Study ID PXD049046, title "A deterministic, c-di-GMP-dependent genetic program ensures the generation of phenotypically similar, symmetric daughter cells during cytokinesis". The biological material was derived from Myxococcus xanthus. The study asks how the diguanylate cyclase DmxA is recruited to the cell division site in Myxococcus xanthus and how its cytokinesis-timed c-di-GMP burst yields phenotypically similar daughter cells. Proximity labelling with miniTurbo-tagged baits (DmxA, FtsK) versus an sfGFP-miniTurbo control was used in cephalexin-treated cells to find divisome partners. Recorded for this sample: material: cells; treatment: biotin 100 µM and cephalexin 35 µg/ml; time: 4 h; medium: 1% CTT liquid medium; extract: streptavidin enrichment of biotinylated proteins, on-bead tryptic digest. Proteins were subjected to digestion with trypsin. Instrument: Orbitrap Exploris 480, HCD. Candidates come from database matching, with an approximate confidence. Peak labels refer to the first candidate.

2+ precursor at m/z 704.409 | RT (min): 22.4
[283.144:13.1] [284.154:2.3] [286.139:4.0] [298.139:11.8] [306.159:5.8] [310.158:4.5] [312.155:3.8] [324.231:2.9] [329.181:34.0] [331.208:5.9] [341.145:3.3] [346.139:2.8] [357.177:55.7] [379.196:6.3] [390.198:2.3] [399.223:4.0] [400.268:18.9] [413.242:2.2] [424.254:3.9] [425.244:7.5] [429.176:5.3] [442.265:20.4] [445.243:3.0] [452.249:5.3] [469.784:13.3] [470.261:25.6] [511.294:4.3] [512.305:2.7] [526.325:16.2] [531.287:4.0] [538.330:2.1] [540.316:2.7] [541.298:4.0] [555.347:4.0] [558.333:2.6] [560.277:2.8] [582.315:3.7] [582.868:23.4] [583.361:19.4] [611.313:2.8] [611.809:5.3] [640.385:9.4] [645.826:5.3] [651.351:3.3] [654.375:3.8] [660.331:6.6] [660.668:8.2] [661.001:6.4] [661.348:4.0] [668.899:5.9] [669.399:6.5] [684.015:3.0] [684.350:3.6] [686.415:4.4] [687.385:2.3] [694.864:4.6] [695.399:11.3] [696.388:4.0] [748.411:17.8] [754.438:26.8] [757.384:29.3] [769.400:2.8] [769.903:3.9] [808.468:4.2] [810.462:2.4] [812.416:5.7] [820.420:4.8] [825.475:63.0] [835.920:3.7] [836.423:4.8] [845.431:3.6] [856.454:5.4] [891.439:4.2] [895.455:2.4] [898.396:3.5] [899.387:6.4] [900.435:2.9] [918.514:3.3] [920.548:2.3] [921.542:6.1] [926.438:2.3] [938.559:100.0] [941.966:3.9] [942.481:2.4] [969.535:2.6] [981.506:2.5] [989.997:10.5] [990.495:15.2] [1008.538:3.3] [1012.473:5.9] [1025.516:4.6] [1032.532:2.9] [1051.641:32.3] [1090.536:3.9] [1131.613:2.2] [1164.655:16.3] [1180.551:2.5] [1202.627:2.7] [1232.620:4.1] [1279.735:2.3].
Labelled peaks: 400.268 = y3 +RPK | 754.438 = y4 +K[Biotin] | 825.475 = y5 +A | 413.242 = y5²⁺ | 938.559 = y6 +L | 469.784 = y6²⁺ | 1051.641 = y7 +I | 526.325 = y7²⁺ | 582.868 = y8²⁺ +L | 640.385 = y9²⁺ +D | 357.177 = b4 | 470.261 = b5 +I | 654.375 = b7 +LA | 1164.655 = b9 +K[Biotin]R | 921.542 = y6-NH3 | 452.249 = b5-H2O | 329.181 = a4 | 442.265 = a5 | 695.399 = parent-H2O²⁺ | 286.139 = int. GDL | 399.223 = int. GDLI | 582.315 = int. AK[Biotin]R
ID: AGDLILAK[Biotin]RPK, strong, 90%
Modified residues: biotinylation on K8; Theoretical neutral mass: 1406.8068 Da; Intensity explained: 56%; Order taken from the database: A1-G2, P10-K11